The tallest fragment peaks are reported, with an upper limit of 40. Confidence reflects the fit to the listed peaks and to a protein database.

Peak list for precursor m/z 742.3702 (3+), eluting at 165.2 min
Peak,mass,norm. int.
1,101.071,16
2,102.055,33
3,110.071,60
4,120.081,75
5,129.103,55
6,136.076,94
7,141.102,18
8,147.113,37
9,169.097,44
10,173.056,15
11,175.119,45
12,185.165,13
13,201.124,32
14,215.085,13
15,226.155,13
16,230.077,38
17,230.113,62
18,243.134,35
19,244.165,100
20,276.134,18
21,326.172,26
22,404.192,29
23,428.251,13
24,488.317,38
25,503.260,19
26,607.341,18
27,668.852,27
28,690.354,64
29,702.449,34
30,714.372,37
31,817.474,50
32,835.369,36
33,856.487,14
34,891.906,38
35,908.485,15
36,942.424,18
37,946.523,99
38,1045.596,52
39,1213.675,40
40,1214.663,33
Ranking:
  FQQVYC[Carbamidomethyl]GEPAVEDTISILR [confident]
Formula: C98H153N25O32S | Error: +2.4 ppm | Explained intensity: 50% | Measured neutral mass: 2224.089 Da
Fragment assignments:
ion	m/z
imm Q	101.071
imm E	102.055
imm F	120.081
imm Y	136.076
int. PA-CO	141.102
int. PA	169.097
y1+	175.119
int. IS	201.124
b2+	276.134
b3+	404.192
y4+	488.317
b4+	503.260
y11++	607.341
y6+	702.449
y7+	817.474
y8+	946.523
y9+	1045.596
y11+	1213.675

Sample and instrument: Protease for the digest: trypsin. Mass spectrometer used: Q Exactive.